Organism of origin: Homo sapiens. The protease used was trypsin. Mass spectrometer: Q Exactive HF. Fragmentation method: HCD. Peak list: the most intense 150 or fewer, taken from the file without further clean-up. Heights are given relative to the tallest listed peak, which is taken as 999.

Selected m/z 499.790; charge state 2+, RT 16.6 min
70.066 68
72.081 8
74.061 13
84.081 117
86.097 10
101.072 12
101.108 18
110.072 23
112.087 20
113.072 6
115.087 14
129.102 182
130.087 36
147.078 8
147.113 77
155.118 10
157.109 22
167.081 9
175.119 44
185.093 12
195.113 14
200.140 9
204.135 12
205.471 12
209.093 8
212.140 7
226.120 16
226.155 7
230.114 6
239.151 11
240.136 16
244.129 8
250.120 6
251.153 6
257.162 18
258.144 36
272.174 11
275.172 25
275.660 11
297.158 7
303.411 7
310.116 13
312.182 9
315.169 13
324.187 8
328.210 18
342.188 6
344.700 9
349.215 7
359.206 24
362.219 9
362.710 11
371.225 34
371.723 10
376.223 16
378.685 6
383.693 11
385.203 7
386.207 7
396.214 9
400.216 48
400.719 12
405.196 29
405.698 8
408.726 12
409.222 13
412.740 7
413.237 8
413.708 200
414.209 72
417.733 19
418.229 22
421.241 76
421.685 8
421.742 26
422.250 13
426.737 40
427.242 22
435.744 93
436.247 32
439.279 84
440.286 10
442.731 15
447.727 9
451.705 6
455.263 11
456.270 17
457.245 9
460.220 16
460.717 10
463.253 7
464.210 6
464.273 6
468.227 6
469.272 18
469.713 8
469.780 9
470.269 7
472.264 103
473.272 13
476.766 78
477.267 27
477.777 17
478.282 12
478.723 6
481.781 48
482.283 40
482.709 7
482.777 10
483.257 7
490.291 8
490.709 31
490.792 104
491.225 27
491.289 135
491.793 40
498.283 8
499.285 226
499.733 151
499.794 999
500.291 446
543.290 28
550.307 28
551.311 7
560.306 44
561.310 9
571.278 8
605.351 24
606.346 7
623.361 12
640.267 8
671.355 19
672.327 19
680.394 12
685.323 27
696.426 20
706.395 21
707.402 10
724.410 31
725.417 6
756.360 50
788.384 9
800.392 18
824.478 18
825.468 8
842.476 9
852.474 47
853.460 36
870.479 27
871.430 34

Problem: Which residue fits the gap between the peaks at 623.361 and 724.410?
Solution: The gap amounts to 101.049; the matching residue is threonine (T) at residue mass 101.048.

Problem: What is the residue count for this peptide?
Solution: Peptide length = 9 residues.

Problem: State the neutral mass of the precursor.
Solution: Computed: 997.565 Da. Method: (m/z − 1.00728) × 2.

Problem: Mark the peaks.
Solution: 499.794 is precursor++, 500.291 is precursor++ isotope, 129.102 is y1-H2O+, 84.081 is imm(K-NH3), 490.792 is precursor-H2O++, 439.279 is b4+, 147.113 is y1+, 70.066 is imm(P), 852.474 is b8+, 560.306 is y5+, 426.737 is b8++, 258.144 is y2-NH3+, 130.087 is y1-NH3+, 724.410 is b7+, 275.172 is y2+, 605.351 is b6-H2O+, 427.242 is b8++ isotope, 418.229 is b8-NH3++, 706.395 is b7-H2O+, 112.087 is imm(R-NH3), 417.733 is b8-H2O++, 257.162 is y2-H2O+, 101.108 is imm(K), 824.478 is y8-H2O+, 376.223 is y3+, 74.061 is imm(T), 422.250 is b4-NH3+, 101.072 is imm(Q), 623.361 is b6+, 362.710 is b7++, 440.286 is b4+ isotope, 707.402 is b7-H2O+ isotope, 561.310 is y5+ isotope, 312.182 is b6++, 344.700 is y6++, 842.476 is y8+, 463.253 is y4+, 606.346 is b6-NH3+, 412.740 is y8-H2O++, 725.417 is b7+ isotope

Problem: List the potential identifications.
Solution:
1) RGPKPSTQK (near certain)

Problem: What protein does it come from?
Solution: SWI/SNF-related matrix-associated actin-dependent regulator of chromatin subfamily A member 5 (SMARCA5, O60264), residues 1026 to 1034.

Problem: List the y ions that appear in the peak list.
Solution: y1, y2, y3, y4, y5, y6 and y8.